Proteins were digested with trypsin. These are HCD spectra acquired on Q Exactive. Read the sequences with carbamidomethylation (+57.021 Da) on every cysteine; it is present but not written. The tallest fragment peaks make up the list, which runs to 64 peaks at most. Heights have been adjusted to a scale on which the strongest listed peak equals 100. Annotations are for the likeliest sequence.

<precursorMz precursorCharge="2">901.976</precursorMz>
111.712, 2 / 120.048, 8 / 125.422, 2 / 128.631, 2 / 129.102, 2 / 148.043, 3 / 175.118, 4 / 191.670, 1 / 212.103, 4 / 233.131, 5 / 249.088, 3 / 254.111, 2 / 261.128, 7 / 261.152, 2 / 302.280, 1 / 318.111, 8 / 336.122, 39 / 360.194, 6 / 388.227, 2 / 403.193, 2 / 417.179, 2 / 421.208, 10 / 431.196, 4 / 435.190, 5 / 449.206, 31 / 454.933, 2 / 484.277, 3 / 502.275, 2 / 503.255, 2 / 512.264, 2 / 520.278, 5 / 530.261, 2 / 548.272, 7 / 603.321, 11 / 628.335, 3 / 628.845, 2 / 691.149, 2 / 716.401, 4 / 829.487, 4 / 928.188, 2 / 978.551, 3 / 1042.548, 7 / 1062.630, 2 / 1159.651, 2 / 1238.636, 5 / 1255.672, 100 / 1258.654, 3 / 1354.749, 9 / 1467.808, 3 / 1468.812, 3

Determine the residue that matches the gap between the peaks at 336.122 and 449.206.
For a gap of 113.084, the match is leucine or isoleucine (L/I), with residue mass 113.084.

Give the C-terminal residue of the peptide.
Arginine, R.

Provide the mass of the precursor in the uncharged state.
The m/z less the proton mass (1.00728), all multiplied by 2, is 1801.937 Da.

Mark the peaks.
{"y1": 175.12, "y3": 388.23, "y5": 603.32, "y6": 716.40, "y7": 829.49, "y11": 1255.67, "y11++": 628.34, "y12": 1354.75, "y13": 1467.81, "b3": 336.12, "b4": 449.21, "b5": 548.27, "y11-NH3": 1238.64, "b3-H2O": 318.11, "b4-H2O": 431.20, "b5-CH4SO": 484.28, "b5-H2O": 530.26, "a4": 421.21, "a5": 520.28, "int(PN)": 212.10, "int(M(+15.99)I-CO)": 233.13, "int(TM(+15.99))": 249.09, "int(M(+15.99)I)": 261.13, "int(M(+15.99)IV)": 360.19, "y13 M+1": 1468.81}

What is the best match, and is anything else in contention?
STM(+15.99)IVPNSQLISQNVR, high

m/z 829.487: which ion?
You are looking at y7 at m/z 829.487, which corresponds to the last 7 residues (LISQNVR), charge 1+.

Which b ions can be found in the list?
b3, b4 and b5.

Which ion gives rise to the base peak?
Ion: y11. m/z: 1255.672. Corresponds to the last 11 residues (PNSQLISQNVR), charge 1+.